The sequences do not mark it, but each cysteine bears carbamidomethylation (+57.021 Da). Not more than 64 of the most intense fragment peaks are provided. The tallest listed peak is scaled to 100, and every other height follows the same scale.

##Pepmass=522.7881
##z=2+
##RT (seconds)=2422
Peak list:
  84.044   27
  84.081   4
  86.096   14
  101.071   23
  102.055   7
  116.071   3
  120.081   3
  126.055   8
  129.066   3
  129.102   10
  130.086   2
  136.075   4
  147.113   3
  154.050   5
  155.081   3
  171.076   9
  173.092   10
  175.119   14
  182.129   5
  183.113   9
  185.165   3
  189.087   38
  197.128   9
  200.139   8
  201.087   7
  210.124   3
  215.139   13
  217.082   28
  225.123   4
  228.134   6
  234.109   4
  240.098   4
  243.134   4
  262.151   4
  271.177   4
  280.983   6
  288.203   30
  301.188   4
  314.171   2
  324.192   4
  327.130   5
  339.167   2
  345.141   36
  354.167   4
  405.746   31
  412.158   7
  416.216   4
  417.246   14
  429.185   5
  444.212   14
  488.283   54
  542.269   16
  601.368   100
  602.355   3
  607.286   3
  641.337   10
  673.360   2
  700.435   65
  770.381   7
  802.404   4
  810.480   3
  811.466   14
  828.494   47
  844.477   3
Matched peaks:
| m/z | ion |
|---|---|
| 175.119 | y1 +R |
| 288.203 | y2 +I |
| 417.246 | y3 +E |
| 488.283 | y4 +A |
| 601.368 | y5 +I |
| 301.188 | y5^2+ |
| 700.435 | y6 +V |
| 828.494 | y7 +Q |
| 217.082 | b2 +SE |
| 345.141 | b3 +Q |
| 444.212 | b4 +V |
| 271.177 | y2-17 |
| 810.480 | y7-18 |
| 811.466 | y7-17 |
| 405.746 | y7-18^2+ |
| 327.130 | b3-18 |
| 189.087 | a2 |
| 416.216 | a4 |
| 173.092 | int(AE-28) |
| 200.139 | int(QV-28) |
| 201.087 | int(AE) |
| 215.139 | int(EI-28) |
| 225.123 | int(EI-18) |
| 228.134 | int(QV) |
| 243.134 | int(EI) |
| 314.171 | int(IAE) |
| 84.044 | immonium E-18 |
| 86.096 | immonium L/I |
| 101.071 | immonium Q |
| 102.055 | immonium E |
Putative IDs:
1) SEQVIAEIR (prob. 0.99)
PTMs: none | Monoisotopic mass: 1043.5611 Da | Error: +0.5 ppm | Bonds covered: 7 of 8 | Neutral mass: 1043.562 Da | Order not shown by the fragments: S1-E2

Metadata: Derived from Lathyrus oleraceus. Digest: trypsin. The experiment used Orbitrap Eclipse as its mass spectrometer.